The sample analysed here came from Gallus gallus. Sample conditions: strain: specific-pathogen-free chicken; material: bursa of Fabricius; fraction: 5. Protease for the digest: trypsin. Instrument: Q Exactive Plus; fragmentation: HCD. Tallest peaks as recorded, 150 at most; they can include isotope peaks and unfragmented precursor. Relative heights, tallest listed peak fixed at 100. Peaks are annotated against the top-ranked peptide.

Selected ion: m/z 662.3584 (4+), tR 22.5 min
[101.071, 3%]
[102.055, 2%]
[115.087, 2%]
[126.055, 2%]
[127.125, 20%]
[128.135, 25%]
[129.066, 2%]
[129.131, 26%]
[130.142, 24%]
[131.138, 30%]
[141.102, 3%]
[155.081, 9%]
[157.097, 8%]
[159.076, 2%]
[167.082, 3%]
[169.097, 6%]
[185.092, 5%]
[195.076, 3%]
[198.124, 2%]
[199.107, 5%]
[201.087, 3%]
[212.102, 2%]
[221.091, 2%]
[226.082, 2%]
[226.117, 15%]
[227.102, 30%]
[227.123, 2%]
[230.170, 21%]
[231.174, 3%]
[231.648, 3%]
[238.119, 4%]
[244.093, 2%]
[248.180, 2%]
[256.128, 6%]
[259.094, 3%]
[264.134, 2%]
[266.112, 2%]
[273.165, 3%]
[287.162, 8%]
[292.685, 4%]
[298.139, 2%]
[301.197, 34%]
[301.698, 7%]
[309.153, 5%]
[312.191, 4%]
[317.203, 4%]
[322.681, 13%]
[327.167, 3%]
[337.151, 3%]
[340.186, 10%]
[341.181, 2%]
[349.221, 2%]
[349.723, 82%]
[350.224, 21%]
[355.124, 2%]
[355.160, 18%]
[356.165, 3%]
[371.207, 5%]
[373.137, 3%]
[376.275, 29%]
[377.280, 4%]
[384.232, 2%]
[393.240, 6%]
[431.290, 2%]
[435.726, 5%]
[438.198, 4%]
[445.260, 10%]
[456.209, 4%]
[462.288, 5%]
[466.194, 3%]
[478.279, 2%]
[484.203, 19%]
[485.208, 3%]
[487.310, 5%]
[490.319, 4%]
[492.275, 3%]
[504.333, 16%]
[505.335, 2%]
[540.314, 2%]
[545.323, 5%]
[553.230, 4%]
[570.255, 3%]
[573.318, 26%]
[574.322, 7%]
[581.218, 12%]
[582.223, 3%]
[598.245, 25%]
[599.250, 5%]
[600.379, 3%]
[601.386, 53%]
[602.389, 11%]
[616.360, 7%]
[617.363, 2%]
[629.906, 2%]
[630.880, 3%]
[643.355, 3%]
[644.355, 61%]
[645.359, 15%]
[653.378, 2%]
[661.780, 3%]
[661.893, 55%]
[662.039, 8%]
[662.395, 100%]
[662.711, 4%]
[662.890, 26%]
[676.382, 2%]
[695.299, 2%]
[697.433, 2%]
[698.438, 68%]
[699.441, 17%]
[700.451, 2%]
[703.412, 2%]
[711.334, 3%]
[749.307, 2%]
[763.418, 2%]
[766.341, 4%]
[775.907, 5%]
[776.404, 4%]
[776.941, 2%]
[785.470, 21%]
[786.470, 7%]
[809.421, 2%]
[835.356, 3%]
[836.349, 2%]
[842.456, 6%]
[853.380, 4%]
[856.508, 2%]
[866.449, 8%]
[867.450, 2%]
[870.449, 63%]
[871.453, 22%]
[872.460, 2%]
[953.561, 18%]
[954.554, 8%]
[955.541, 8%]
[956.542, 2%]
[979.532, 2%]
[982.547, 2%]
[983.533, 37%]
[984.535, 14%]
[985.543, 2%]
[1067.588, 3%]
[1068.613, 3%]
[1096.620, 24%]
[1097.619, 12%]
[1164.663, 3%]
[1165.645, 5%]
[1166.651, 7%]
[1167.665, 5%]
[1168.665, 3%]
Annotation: 376.275 is y1+, 504.333 is y2+, 601.386 is y3+, 301.197 is y3++, 698.438 is y4+, 349.723 is y4++, 785.470 is y5+, 393.240 is y5++, 856.508 is y6+, 953.561 is y7+, 775.907 is y13++, 317.203 is b1+, 445.260 is b2+, 573.318 is b3+, 644.355 is b4+, 870.449 is b6+, 983.533 is b7+, 1096.620 is b8+, 487.310 is y2-NH3+, 292.685 is y3-NH3++, 384.232 is y5-H2O++, 545.323 is a3+, 616.360 is a4+, 842.456 is a6+, 955.541 is a7+, 129.066 is internal GA, 141.102 is internal AP-CO, 155.081 is internal PG, 157.097 is internal SP-CO, 159.076 is internal AS, 167.082 is internal SP-H2O, 169.097 is internal AP, 185.092 is internal SP, 198.124 is internal PQ-CO, 199.107 is internal PE-CO, 201.087 is internal AE, 212.102 is internal NP, 226.082 is internal EN-H2O, 226.117 is internal PQ, 227.102 is internal PE, 238.119 is internal PAS-H2O, 244.093 is internal EN, 256.128 is internal PAS, 259.094 is internal EE, 298.139 is internal APE, 340.186 is internal PEI, 355.124 is internal EEN-H2O, 355.160 is internal PGAE, 373.137 is internal EEN, 484.203 is internal PGAEE, 598.245 is internal PGAEEN, 101.071 is imm. Q, 102.055 is imm. E, 230.170 is tag ion, 127.125 is reporter, 128.135 is reporter, 129.131 is reporter, 130.142 is reporter, 131.138 is reporter, 227.123 is internal PQ isotope, 231.174 is tag ion isotope, 301.698 is y3++ isotope, 350.224 is y4++ isotope, 356.165 is internal PGAE isotope, 377.280 is y1+ isotope, 485.208 is internal PGAEE isotope, 505.335 is y2+ isotope, 574.322 is b3+ isotope, 599.250 is internal PGAEEN isotope, 602.389 is y3+ isotope, 617.363 is a4+ isotope, 645.359 is b4+ isotope, 699.441 is y4+ isotope, 776.404 is y13++ isotope, 786.470 is y5+ isotope, 871.453 is b6+ isotope, 872.460 is b6+ 2nd isotope, 956.542 is a7+ isotope, 984.535 is b7+ isotope, 985.543 is b7+ 2nd isotope, 1097.619 is b8+ isotope
Peptide call: [TMT6plex]-SQQAPEILPGAEENPASPPQK[TMT6plex]
Est. probability: 99%
Modified residues: a TMT 6/10/11-plex tag on the N-terminus and a TMT 6/10/11-plex tag on K21
Chemical formula: C110[13C]8H190N28[15N]2O38
Monoisotopic mass: 2645.4066 Da
Error: -0.8 ppm
Intensity explained: 73%
Bond coverage: 14 of 20
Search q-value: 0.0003
Neutral mass: 2645.404 Da